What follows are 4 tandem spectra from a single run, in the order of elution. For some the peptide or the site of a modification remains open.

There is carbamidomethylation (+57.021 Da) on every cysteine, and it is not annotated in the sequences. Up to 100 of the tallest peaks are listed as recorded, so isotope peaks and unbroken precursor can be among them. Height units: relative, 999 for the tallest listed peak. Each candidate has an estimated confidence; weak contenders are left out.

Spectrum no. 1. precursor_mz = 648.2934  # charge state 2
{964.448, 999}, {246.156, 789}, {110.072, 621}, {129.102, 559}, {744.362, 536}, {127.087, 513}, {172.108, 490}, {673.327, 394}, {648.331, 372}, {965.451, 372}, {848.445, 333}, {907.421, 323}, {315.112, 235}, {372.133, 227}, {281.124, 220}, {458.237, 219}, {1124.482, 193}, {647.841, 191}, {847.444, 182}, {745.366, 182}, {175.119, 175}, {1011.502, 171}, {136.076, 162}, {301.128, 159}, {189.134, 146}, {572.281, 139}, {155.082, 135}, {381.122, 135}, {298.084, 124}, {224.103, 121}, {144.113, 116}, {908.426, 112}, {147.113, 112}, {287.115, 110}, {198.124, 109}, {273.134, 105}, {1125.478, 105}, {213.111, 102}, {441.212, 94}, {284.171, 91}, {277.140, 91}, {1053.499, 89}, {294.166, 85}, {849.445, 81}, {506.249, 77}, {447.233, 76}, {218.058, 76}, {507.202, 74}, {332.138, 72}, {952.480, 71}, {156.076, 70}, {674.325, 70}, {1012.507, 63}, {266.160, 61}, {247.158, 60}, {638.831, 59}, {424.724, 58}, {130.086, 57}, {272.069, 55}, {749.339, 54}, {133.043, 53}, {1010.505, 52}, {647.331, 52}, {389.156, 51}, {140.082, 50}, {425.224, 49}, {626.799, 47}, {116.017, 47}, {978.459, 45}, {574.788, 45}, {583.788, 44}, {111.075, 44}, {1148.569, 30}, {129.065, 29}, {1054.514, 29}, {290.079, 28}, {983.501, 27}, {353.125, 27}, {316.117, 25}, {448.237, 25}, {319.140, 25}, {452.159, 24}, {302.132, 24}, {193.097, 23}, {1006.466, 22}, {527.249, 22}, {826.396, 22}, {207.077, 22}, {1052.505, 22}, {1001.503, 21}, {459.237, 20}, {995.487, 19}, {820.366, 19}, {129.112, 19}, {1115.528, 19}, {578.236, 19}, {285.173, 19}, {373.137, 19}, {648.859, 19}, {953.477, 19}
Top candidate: K(carb)CGYATNPDAR
Chance of being right: 75%
Not ruled out: (carb)-KCGYATNPDAR (confidence 15%)
The peaks do not settle the modification site.
Annotation (top candidate):
- 175.119: y1 +R
- 246.156: y2 +A
- 458.237: y4 +PD
- 572.281: y5 +N
- 673.327: y6 +T
- 744.362: y7 +A
- 907.421: y8 +Y
- 964.448: y9 +G
- 1124.482: y10 +C
- 332.138: b2 +K(carb)C
- 389.156: b3 +G
- 441.212: y4-NH3
- 315.112: b2-NH3
- 372.133: b3-NH3
- 144.113: a1
- 218.058: int(CG)
- 381.122: int(CGY)
- 452.159: int(CGYA)
- 129.112: immonium R
- 133.043: immonium C(cam)
- 136.076: immonium Y
- 247.158: y2 M+1
- 316.117: b2-NH3 M+1
- 373.137: b3-NH3 M+1
- 459.237: y4 M+1
- 674.325: y6 M+1
- 745.366: y7 M+1
- 908.426: y8 M+1
- 965.451: y9 M+1
- 1125.478: y10 M+1

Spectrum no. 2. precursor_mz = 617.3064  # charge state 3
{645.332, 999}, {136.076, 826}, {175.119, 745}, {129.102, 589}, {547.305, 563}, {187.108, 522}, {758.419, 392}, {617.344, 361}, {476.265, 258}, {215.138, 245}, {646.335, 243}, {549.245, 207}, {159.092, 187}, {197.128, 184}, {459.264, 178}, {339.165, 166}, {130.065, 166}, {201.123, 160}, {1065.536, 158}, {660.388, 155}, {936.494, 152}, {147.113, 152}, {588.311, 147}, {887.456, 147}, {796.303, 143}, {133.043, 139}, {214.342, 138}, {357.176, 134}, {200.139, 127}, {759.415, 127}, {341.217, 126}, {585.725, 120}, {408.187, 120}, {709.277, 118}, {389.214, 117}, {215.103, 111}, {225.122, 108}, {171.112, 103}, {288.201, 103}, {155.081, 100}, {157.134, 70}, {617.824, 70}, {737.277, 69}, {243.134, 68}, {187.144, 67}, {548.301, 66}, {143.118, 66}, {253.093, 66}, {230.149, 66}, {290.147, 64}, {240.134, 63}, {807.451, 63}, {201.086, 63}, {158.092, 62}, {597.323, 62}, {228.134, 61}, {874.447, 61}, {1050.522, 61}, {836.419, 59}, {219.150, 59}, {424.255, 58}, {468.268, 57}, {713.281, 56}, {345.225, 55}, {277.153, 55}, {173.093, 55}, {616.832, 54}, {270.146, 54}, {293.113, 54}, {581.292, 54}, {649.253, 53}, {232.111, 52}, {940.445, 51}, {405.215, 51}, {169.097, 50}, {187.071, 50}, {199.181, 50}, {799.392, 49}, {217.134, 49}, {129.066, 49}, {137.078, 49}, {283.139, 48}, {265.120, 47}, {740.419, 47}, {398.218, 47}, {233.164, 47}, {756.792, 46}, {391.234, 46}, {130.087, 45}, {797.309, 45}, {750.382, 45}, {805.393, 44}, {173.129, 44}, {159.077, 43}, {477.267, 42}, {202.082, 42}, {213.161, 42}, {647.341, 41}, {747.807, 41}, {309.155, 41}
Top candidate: EINIEAEYEIGENGIR at M+1
Chance of being right: 99%
Not ruled out: -
Chemical formula: C79H125N21O30; Intensity explained: 38%; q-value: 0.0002
Annotation:
- 175.119: y1 +R
- 288.201: y2 +I
- 345.225: y3 +G
- 459.264: y4 +N
- 588.311: y5 +E
- 645.332: y6 +G
- 758.419: y7 +I
- 887.456: y8 +E
- 1050.522: y9 +Y
- 243.134: b2 +EI
- 357.176: b3 +N
- 799.392: b7
- 158.092: y1-NH3
- 225.122: b2-H2O
- 339.165: b3-H2O
- 581.292: b5-H2O
- 215.138: a2
- 341.217: int(INI)
- 136.076: immonium Y
- 137.078: immonium Y M+1
- 646.335: y6 M+1
- 647.341: y6 M+2

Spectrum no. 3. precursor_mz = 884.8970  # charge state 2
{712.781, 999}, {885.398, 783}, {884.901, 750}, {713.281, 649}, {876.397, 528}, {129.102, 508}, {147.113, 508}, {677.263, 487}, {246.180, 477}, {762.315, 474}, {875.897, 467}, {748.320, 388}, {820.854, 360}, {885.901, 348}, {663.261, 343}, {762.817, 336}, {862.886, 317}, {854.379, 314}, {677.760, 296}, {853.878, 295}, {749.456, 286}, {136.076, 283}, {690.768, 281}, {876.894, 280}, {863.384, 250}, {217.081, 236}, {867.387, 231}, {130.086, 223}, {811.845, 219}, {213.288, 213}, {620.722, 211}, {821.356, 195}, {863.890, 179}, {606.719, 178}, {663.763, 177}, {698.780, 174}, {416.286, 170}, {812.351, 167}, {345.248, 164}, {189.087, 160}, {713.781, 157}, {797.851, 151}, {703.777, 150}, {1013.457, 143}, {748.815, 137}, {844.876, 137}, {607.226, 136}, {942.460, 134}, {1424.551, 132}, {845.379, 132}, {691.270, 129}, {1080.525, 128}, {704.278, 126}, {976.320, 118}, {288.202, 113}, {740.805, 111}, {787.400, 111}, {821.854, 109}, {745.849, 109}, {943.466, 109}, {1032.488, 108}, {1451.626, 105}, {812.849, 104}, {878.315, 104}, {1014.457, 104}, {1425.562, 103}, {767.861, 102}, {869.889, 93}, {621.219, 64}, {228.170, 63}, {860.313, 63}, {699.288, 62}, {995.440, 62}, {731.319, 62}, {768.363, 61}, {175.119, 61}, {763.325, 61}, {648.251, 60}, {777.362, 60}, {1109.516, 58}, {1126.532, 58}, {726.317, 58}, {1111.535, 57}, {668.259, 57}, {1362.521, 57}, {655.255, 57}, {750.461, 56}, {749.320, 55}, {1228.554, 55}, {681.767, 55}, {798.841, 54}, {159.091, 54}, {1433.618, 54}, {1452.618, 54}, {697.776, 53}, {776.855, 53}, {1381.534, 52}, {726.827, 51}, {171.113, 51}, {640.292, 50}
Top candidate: SETSGYLEDGYLAVVK and a calcium ion in place of two protons (+37.947 Da), position not fixed by the fragments
Chance of being right: 90%
Not ruled out: -
Annotation:
- 147.113: y1 +K
- 246.180: y2 +V
- 345.248: y3 +V
- 416.286: y4 +A
- 749.456: y7 +GYL
- 776.855: y14^2
- 217.081: b2 +SE
- 1424.551: b13
- 129.102: y1-H2O
- 130.086: y1-NH3
- 228.170: y2-H2O
- 1013.457: y9-H2O
- 1126.532: y10-H2O
- 767.861: y14-H2O^2
- 189.087: a2
- 875.897: precursor-H2O^2
- 884.901: precursor^2
- 136.076: immonium Y
- 750.461: y7 M+1
- 768.363: y14-H2O^2 M+1
- 777.362: y14^2 M+1
- 876.397: precursor-H2O^2 M+1
- 876.894: precursor-H2O^2 M+2
- 885.398: precursor^2 M+1
- 885.901: precursor^2 M+2
- 1014.457: y9-H2O M+1
- 1425.562: b13 M+1

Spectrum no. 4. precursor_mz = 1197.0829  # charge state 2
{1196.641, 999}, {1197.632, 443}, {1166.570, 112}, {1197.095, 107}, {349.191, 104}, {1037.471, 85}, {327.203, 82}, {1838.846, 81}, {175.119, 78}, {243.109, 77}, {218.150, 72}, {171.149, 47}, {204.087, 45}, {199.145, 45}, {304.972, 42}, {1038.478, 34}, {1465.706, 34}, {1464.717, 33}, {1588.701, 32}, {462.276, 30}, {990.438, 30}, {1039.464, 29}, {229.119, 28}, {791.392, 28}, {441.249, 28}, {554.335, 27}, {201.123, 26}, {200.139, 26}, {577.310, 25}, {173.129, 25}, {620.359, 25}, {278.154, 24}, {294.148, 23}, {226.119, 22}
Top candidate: VVQNIDEEDLAKMDVDDIMAK at M+2
Chance of being right: 99%
Not ruled out: -
Chemical formula: C100H167N25O38S2; Intensity explained: 27%; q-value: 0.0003
Annotation:
- 218.150: y2 +AK
- 349.191: y3 +M
- 462.276: y4 +I
- 577.310: y5 +D
- 791.392: y7 +VD
- 1037.471: y9 +MD
- 1464.717: y13
- 199.145: b2 +VV
- 327.203: b3 +Q
- 441.249: b4 +N
- 554.335: b5 +I
- 200.139: y2-H2O
- 201.123: y2-NH3
- 171.149: a2
- 229.119: int(ID)
- 243.109: int(QN)
- 1038.478: y9 M+1

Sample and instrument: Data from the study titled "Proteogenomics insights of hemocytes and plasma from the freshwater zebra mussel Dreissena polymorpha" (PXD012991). Source species: Dreissena polymorpha. Proteogenomic study of zebra mussel hemolymph combining RNA-seq-derived protein databases with shotgun proteomics to discover immune proteins in hemocytes and plasma. Four hemolymph-derived protein samples were analysed. Enzymatic digestion was performed using trypsin. The spectra were recorded on Q Exactive.